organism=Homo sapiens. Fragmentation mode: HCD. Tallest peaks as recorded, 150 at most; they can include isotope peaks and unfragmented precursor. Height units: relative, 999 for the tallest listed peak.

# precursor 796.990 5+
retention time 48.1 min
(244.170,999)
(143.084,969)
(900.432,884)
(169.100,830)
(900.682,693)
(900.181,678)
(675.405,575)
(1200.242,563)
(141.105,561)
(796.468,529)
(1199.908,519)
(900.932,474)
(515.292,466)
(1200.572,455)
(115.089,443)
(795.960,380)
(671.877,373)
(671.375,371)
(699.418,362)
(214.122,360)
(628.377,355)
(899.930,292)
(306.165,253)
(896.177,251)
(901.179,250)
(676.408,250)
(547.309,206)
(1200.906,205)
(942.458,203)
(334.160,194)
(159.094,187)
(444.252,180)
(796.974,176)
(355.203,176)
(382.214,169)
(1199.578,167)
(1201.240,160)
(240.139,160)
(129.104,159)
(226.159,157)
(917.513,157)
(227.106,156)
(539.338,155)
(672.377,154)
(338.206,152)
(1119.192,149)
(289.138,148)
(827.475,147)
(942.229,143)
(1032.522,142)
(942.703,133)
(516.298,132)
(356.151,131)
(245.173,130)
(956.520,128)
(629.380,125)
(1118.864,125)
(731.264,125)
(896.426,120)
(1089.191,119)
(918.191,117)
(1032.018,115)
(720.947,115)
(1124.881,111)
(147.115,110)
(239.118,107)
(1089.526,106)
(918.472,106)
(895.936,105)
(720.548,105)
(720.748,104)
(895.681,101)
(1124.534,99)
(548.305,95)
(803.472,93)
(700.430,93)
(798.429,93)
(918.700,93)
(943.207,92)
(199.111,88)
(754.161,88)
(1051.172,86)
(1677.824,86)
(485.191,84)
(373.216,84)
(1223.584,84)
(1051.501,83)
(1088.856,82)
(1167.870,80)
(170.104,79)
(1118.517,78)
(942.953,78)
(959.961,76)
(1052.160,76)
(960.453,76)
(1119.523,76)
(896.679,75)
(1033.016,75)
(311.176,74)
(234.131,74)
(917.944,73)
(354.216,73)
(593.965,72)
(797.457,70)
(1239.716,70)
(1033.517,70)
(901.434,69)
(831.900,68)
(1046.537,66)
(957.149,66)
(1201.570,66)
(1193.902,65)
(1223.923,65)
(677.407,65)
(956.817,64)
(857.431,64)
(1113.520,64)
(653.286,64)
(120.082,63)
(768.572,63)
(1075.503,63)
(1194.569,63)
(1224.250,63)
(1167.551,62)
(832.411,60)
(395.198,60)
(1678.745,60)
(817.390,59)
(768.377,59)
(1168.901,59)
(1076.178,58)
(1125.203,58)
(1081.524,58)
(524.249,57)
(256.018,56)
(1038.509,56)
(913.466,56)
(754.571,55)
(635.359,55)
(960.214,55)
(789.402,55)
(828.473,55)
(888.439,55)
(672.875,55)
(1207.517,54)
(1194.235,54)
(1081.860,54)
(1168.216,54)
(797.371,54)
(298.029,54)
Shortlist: {"KQKPQAERKEEKKAAAPAPEEEM[+15.9949]DEC[+57.0215]EQALAAEPK": "fairly confident"}
Mods: oxidation on M23 and carbamidomethylation on C26 | Calculated monoisotopic mass: 3979.9255 Da | Share of listed intensity explained: 23% | Bonds covered: 10 of 34 | Protein match: Elongation factor 1-gamma (EEF1G, P26641) | Taxon: Homo sapiens | Order not shown by the fragments: K1-K3, P4-C26
Annotated peaks: 244.170 (y2), 1200.242 (y32^3+ 2nd isotope), 1199.908 (y32^3+ isotope), 515.292 (y5), 1200.572 (y32^3+ 3rd isotope), 699.418 (y7), 628.377 (y6), 444.252 (y4), 355.203 (y3-H2O), 1199.578 (y32^3+), 240.139 (b2-NH3), 129.104 (y1-H2O), 226.159 (y2-H2O), 827.475 (y8), 516.298 (y5 isotope), 245.173 (y2 isotope), 956.520 (y9), 629.380 (y6 isotope), 147.115 (y1), 373.216 (y3), 120.082 (b2-H2O^2+), 828.473 (y8 isotope)